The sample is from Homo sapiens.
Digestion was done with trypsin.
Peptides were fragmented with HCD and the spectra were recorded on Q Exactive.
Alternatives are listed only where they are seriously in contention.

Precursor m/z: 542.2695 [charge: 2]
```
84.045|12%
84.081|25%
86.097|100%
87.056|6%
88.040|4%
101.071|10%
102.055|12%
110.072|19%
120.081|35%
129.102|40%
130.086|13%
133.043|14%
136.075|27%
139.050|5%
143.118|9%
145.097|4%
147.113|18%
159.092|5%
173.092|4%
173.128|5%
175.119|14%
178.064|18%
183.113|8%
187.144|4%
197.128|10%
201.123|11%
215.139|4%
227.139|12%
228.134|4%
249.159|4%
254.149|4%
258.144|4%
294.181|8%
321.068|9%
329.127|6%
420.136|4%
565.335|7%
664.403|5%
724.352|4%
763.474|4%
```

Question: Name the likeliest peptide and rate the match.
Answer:
* C(cam)C(cam)VVGTLFK - 99%

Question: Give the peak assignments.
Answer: y1 (147.11); y2 (294.18); y5 (565.34); y6 (664.40); y7 (763.47); b2 (321.07); b3 (420.14); y1-H2O (129.10); y1-NH3 (130.09); a1 (133.04); internal TL-CO (187.14); internal TL-H2O (197.13); internal TL (215.14); internal VGT (258.14); imm(K-NH3) (84.08); imm(L/I) (86.10); imm(F) (120.08)